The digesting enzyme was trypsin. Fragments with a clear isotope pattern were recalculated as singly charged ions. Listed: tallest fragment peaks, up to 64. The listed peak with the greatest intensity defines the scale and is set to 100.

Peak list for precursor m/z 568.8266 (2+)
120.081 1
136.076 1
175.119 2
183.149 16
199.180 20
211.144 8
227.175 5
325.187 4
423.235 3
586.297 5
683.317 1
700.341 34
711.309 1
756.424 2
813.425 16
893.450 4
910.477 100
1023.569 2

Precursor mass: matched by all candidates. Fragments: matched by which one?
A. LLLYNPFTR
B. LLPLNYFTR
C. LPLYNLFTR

Choice B (LLPLNYFTR). b and y ions with a match: 5 for A, 8 for B and 5 for C.

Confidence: 99%
Matched peaks:
Imm-F 120.08
Imm-Y 136.08
y1+ 175.12
LP-CO internal 183.15
a2+ 199.18
LP internal 211.14
b2+ 227.18
PLN internal 325.19
y3+ 423.24
y4+ 586.30
y5-NH3+ 683.32
y5+ 700.34
y6+ 813.43
y7-NH3+ 893.45
y7+ 910.48
y8+ 1023.57